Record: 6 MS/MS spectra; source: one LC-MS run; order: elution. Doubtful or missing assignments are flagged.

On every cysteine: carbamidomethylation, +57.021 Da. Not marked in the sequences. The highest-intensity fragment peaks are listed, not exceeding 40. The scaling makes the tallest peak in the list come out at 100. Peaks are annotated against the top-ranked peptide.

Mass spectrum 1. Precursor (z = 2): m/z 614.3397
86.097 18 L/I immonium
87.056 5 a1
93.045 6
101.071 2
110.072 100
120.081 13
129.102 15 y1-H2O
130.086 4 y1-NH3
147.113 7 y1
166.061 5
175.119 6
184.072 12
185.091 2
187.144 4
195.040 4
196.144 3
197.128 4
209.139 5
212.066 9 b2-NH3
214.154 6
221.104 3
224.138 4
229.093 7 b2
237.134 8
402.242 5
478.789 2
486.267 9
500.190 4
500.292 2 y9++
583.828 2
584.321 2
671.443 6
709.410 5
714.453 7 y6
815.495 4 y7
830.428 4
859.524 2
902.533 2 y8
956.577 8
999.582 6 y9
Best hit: NNPSTPSK[Carbamyl]VLK - 0.85
Neutral mass: 1226.665 Da

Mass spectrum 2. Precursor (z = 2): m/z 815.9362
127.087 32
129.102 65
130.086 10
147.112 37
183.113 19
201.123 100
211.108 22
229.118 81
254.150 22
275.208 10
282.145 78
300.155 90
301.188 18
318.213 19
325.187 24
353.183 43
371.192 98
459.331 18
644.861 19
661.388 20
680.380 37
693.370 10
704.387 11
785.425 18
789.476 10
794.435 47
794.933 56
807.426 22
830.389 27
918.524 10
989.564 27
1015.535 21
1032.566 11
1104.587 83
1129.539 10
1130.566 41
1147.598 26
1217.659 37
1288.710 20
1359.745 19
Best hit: unidentified
Neutral mass: 1629.858 Da

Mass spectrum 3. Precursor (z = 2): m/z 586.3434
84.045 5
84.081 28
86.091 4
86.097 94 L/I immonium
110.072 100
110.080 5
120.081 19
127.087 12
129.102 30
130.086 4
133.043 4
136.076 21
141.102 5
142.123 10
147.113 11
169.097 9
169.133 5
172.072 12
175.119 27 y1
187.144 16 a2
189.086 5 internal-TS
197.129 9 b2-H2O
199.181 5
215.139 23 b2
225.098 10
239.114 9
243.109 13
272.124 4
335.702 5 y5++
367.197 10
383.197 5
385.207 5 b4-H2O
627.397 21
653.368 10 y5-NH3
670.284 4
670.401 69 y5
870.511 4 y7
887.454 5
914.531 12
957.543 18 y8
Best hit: LTSTVPNK[Carbamyl]LR - 0.40
Neutral mass: 1170.672 Da

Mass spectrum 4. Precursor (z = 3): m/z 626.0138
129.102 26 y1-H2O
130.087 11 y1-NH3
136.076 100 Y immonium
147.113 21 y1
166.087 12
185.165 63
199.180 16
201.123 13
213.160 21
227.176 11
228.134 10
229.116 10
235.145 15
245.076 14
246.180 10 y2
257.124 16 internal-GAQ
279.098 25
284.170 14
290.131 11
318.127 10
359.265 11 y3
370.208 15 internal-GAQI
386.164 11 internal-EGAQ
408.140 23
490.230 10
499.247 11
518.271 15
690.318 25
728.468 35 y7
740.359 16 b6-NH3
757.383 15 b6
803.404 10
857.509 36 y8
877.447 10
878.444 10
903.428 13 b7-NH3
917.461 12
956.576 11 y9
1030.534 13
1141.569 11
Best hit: DK[Carbamyl]DNKLYVEGAQIIVK - 0.20; alternatively DKDNK[Carbamyl]LYVEGAQIIVK - 0.15
Neutral mass: 1875.020 Da

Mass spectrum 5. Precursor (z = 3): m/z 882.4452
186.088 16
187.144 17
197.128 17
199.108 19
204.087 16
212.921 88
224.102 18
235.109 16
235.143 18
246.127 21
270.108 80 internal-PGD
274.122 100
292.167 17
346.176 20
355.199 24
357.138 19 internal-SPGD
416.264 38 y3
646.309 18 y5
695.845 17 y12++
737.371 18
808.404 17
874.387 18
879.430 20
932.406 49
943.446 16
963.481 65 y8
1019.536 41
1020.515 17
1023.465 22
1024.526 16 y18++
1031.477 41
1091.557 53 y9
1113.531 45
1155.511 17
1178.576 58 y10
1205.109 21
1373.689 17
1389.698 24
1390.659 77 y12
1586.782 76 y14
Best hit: GASPGDIAVYKPVPN[Deamidated]SQGFLDDLQR - 0.85
Neutral mass: 2644.314 Da

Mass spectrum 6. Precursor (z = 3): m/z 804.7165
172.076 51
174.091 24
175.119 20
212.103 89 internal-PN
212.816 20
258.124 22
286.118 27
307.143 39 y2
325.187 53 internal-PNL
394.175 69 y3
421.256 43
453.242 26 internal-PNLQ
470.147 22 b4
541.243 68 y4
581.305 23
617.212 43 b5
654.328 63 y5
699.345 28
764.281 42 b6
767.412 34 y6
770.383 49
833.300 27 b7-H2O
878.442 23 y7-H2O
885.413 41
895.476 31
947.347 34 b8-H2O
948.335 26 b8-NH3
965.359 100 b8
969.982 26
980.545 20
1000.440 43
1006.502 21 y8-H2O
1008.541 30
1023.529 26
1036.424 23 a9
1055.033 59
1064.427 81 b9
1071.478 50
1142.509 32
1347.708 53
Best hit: CDHGFFSNVPNLQEILFSCK - 0.90
Neutral mass: 2411.128 Da

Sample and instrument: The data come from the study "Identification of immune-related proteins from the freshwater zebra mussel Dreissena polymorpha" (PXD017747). Organism of origin: Dreissena polymorpha. Proteolysis was carried out with trypsin. Acquisition instrument: Q Exactive HF.